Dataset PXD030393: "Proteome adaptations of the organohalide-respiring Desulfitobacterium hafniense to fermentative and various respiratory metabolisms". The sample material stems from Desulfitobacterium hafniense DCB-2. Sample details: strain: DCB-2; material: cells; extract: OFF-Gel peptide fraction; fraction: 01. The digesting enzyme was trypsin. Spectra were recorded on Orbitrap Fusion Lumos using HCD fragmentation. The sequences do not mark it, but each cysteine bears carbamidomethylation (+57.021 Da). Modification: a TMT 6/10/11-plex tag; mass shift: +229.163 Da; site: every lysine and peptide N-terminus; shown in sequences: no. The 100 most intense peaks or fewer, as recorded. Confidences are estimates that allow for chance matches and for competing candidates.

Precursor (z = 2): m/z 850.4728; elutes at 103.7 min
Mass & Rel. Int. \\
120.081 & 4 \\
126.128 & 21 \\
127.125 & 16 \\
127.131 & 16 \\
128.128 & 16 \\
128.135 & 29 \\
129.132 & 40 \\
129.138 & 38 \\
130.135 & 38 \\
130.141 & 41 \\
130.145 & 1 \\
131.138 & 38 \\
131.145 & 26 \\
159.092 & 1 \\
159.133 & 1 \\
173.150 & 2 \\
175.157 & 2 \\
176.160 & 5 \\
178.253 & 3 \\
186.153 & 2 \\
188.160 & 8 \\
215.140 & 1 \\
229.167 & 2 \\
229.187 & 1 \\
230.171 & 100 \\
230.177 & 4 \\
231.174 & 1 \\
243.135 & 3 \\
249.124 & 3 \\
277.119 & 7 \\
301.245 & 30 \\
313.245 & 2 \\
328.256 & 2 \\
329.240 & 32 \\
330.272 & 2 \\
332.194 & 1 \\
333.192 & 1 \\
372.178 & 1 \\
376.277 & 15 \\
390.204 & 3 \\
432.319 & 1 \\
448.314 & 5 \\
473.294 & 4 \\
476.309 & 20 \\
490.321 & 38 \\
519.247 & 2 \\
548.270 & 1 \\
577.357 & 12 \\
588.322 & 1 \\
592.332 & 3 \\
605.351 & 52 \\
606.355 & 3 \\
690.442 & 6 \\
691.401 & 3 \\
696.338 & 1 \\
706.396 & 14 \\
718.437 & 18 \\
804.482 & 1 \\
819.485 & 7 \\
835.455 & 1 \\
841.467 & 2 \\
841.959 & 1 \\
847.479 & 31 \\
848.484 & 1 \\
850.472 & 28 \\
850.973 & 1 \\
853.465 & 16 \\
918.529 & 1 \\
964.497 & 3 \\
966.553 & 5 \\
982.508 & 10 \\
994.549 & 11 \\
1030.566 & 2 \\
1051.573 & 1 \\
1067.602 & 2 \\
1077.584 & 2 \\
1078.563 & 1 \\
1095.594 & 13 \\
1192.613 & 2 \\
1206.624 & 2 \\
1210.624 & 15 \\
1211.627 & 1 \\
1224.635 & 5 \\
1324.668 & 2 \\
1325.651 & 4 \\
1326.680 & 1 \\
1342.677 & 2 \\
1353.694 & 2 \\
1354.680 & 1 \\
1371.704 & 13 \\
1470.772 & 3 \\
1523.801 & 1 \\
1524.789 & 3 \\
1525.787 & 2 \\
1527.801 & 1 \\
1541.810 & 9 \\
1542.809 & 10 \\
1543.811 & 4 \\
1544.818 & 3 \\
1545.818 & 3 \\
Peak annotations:
376.277: y1 +K
490.321: y2 +N
706.396: y4 +TD
853.465: y5 +F
982.508: y6 +E
1224.635: y8 +EL
1371.704: y9 +F
329.240: b1 +V
476.309: b2 +F
605.351: b3 +E
718.437: b4 +L
847.479: b5 +E
994.549: b6 +F
1095.594: b7 +T
1210.624: b8 +D
1324.668: b9 +N
473.294: y2-NH3
588.322: y3-NH3
835.455: y5-H2O
964.497: y6-H2O
1078.563: y7-NH3
1206.624: y8-H2O
1353.694: y9-H2O
1354.680: y9-NH3
1077.584: b7-H2O
1192.613: b8-H2O
301.245: a1
448.314: a2
577.357: a3
690.442: a4
819.485: a5
966.553: a6
1067.602: a7
841.467: p-H2O^2+
850.472: p^2+
215.140: internal-EL-CO
243.135: internal-EL
249.124: internal-FT
277.119: internal-FE
372.178: internal-ELE
390.204: internal-FEL
519.247: internal-FELE
120.081: immonium F
230.171: tag ion
126.128: tag reporter
127.125: tag reporter
127.131: tag reporter
128.128: tag reporter
128.135: tag reporter
129.132: tag reporter
129.138: tag reporter
130.135: tag reporter
130.141: tag reporter
130.145: tag reporter
131.138: tag reporter
131.145: tag reporter
231.174: tag ion isotope
606.355: b3 isotope
848.484: b5 isotope
850.973: p^2+ isotope
1211.627: b8 isotope
Top candidate: VFELEFTDNK [0.99]
Modifications: only the fixed ones | Elemental formula: C73[13C]8H124N14[15N]2O23 | Calculated mass: 1698.9234 Da | Share of listed intensity explained: 89% | Bond coverage: 9 of 9 | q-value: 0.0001 | Source protein: DUF4317 family protein (Dhaf_2494, B8FUA8) | Position in protein: 72-81 | Precursor neutral mass: 1698.931 Da
Probably co-isolated: GGTFVLNCQWQPEELADK (3+), giving b4 592.332, b5 691.401, b6 804.482, b7 918.529, y7 1030.566